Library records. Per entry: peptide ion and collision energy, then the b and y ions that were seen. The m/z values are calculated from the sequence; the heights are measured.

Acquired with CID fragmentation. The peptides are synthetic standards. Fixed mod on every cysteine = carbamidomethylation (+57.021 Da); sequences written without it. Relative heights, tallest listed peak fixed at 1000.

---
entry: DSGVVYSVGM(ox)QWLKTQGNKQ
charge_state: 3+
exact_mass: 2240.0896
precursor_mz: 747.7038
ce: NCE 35
mzs: [260.088, 359.156, 402.222, 446.236, 458.225, 551.804, 621.288, 675.342, 689.351, 708.320, 717.862, 767.396, 803.437, 807.388, 810.912, 864.410, 892.443, 898.438, 926.949, 941.978, 983.970, 991.512, 1011.445, 1020.023, 1048.017]
intensities: [20, 100, 10, 30, 80, 10, 50, 30, 30, 30, 180, 70, 30, 30, 230, 10, 670, 70, 20, 1000, 50, 60, 20, 90, 200]
ann: ["b3", "b4", "y7(2+)", "y4", "b5", "y9(2+)", "b6", "y6", "y11(2+)", "b7", "y12(2+)", "y13(2+)", "y7", "b8", "y14(2+)", "b9", "y15(2+)", "b16(2+)", "b17(2+)", "y16(2+)", "b18(2+)", "y17(2+)", "b10", "y18(2+)", "b19(2+)"]

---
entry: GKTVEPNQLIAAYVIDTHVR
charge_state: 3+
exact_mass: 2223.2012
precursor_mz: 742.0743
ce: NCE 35
mzs: [256.651, 274.187, 287.171, 314.164, 370.706, 386.240, 411.246, 420.240, 427.722, 484.264, 501.772, 512.294, 515.282, 537.291, 540.806, 572.809, 576.325, 611.843, 612.335, 627.321, 629.351, 685.893, 693.375, 726.378, 749.922, 799.451, 806.944, 839.473, 854.437, 855.470, 856.965, 907.488, 919.992, 967.521, 969.526, 976.018, 1002.537, 1020.050, 1025.552, 1073.574, 1080.605, 1084.097, 1144.611, 1151.642, 1222.679, 1257.695, 1370.779, 1385.742, 1484.811]
intensities: [12, 37, 24, 24, 37, 49, 73, 37, 24, 61, 98, 561, 195, 61, 61, 98, 98, 98, 49, 378, 98, 195, 134, 73, 37, 49, 24, 390, 85, 1000, 73, 49, 378, 134, 317, 98, 451, 634, 146, 195, 73, 24, 281, 61, 85, 73, 12, 12, 24]
ann: ["y4(2+)", "y2", "b3", "y5(2+)", "y6(2+)", "b4", "y3", "y7(2+)", "b8(2+)", "b9(2+)", "y8(2+)", "y4", "b5", "y9(2+)", "b10(2+)", "y10(2+)", "b11(2+)", "b12(2+)", "b6", "y5", "y11(2+)", "y12(2+)", "b13(2+)", "b7", "y13(2+)", "b15(2+)", "y14(2+)", "y7", "b8", "y15(2+)", "b16(2+)", "b17(2+)", "y16(2+)", "b9", "y17(2+)", "b18(2+)", "y8", "y18(2+)", "b19(2+)", "y9", "b10", "y19(2+)", "y10", "b11", "b12", "y11", "y12", "b13", "b14"]

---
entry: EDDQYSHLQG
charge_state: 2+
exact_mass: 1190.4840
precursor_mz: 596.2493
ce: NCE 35
mzs: [204.098, 245.077, 317.182, 360.104, 438.162, 454.241, 474.215, 488.162, 494.704, 541.273, 558.733, 651.226, 704.336, 738.258, 832.395, 875.317, 947.422, 988.401]
intensities: [62, 47, 47, 47, 31, 188, 62, 94, 625, 1000, 859, 94, 453, 47, 62, 62, 125, 141]
ann: ["y2", "b2", "y3", "b3", "b7(2+)", "y4", "y8(2+)", "b4", "b8(2+)", "y5", "b9(2+)", "b5", "y6", "b6", "y7", "b7", "y8", "b8"]

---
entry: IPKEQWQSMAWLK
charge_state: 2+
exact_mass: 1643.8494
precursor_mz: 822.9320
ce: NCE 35
mzs: [260.197, 339.239, 446.276, 468.282, 517.313, 596.340, 600.298, 648.354, 693.337, 717.864, 735.386, 749.879, 766.390, 782.420, 863.444, 910.478, 997.510, 1049.524, 1128.551, 1177.582, 1199.588, 1306.625, 1385.667, 1434.720, 1498.751]
intensities: [30, 40, 60, 30, 60, 50, 10, 40, 50, 660, 130, 50, 1000, 80, 80, 80, 30, 170, 70, 140, 100, 190, 110, 80, 50]
ann: ["y2", "b3", "y3", "b4", "y4", "b5", "b10(2+)", "y5", "b11(2+)", "y11(2+)", "y6", "b12(2+)", "y12(2+)", "b6", "y7", "b7", "b8", "y8", "b9", "y9", "b10", "y10", "b11", "y11", "b12"]

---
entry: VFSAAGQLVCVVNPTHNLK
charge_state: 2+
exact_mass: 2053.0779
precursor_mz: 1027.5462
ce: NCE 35
mzs: [374.240, 476.250, 511.299, 533.272, 591.308, 612.346, 640.843, 661.330, 697.385, 709.399, 761.414, 774.414, 789.925, 823.442, 825.443, 860.962, 873.483, 897.951, 904.478, 922.510, 954.493, 978.012, 1021.579, 1132.582, 1181.609, 1231.650, 1280.678, 1345.693, 1393.762, 1442.746, 1521.821, 1578.842, 1649.879, 1680.853, 1794.896]
intensities: [73, 98, 171, 49, 49, 683, 49, 98, 73, 805, 73, 268, 244, 829, 244, 244, 268, 171, 488, 488, 293, 195, 24, 146, 1000, 171, 537, 195, 342, 24, 49, 219, 73, 98, 73]
ann: ["y3", "b5", "y4", "b6", "y10(2+)", "y5", "y11(2+)", "b7", "y12(2+)", "y6", "y13(2+)", "b8", "y14(2+)", "y7", "y15(2+)", "y16(2+)", "b9", "b17(2+)", "y17(2+)", "y8", "b18(2+)", "y18(2+)", "y9", "b11", "y10", "b12", "y11", "b13", "y12", "b14", "y13", "y14", "y15", "b16", "b17"]

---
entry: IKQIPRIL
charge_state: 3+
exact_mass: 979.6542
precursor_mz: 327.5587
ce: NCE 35
mzs: [132.102, 242.186, 249.674, 368.745, 370.245, 401.287, 425.287, 434.292, 483.329, 498.340]
intensities: [21, 149, 404, 43, 64, 64, 362, 170, 64, 1000]
ann: ["y1", "b2", "y4(2+)", "b6(2+)", "b3", "y3", "b7(2+)", "y7(2+)", "b4", "y4"]